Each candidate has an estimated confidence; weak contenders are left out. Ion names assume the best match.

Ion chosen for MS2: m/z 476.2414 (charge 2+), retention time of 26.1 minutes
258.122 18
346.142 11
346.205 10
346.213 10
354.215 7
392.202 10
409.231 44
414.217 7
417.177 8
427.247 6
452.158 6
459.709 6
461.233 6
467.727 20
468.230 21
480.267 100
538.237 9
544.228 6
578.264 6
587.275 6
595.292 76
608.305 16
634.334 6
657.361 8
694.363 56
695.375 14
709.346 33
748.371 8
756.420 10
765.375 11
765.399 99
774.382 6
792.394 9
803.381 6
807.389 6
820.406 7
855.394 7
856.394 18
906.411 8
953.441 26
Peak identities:
- y4, 480.267
- y7, 765.399
- y5, 595.292
- y6, 694.363
- y3, 409.231
- precursor-NH3++ isotope, 468.230
- precursor-NH3++, 467.727
- b2, 258.122
- y3-NH3, 392.202
- y7-NH3, 748.371
- y5-NH3, 578.264
Assignment: WAVDAPHR
Confidence in the match: 99%
Mods: none | Monoisotopic mass: 950.4722 Da | Precursor error: -4.2 ppm | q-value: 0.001 | Protein: Ribosomal silencing factor RsfS (rsfS, A0A0H3CCI2) | Position in protein: 132-139 | Species: Caulobacter vibrioides | Observed mass: 950.468 Da | Residues whose order the peaks leave open: P6-R8

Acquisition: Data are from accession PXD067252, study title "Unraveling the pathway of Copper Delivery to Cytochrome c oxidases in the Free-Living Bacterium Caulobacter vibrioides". Species of origin: Caulobacter vibrioides NA1000. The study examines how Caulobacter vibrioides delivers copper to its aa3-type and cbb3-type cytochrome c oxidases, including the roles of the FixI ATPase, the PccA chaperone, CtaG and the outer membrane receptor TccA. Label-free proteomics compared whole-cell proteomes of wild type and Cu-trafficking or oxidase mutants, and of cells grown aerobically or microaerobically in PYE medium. Sample conditions: strain: NA1000; material: whole cells. The digesting enzyme was trypsin. The instrument used was timsTOF Pro.